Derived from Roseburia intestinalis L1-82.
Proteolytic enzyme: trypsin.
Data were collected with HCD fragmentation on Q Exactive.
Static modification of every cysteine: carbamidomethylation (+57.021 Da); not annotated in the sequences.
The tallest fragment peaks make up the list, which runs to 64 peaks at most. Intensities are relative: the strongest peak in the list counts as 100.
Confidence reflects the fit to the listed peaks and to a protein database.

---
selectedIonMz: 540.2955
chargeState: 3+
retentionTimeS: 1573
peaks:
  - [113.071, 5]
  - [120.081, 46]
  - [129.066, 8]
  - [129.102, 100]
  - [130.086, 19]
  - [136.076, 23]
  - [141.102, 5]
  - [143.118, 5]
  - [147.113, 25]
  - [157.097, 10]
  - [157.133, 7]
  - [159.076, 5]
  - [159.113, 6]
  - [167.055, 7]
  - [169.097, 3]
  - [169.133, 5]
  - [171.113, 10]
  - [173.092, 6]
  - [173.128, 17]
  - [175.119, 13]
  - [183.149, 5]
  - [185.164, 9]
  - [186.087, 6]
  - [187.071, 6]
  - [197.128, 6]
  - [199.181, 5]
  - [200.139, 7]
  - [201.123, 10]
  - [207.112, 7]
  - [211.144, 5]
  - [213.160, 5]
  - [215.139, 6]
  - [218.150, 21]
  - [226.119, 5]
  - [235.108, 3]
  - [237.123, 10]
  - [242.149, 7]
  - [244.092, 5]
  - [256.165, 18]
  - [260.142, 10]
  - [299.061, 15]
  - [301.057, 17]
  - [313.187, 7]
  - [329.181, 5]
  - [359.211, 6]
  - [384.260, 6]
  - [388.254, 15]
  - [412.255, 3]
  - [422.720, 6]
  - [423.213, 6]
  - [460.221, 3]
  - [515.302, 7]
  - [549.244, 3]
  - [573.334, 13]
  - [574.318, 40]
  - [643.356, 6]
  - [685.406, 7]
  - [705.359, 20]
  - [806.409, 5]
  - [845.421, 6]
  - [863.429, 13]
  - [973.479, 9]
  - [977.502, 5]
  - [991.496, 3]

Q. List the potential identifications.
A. MKVGVIGAGTMGQ[+0.9840]GIAK
Estimated probability: 95%

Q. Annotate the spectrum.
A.
147.11: y1
218.15: y2
388.25: y4
574.32: y6
705.36: y7
806.41: y8
863.43: y9
260.14: b2
359.21: b3
515.30: b5
685.41: b7
129.10: y1-18
130.09: y1-17
200.14: y2-18
201.12: y2-17
845.42: y9-18
423.21: y9-18^2
973.48: y11-18
186.09: internal GAG
242.15: internal IGA
244.09: internal GQ[+0.9840]G
256.17: internal VGV
384.26: internal KVGV

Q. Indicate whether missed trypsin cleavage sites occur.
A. Count: 1. Location: after K2.

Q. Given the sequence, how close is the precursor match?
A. m/z calculated: 540.2934. Resulting error: +4.0 ppm.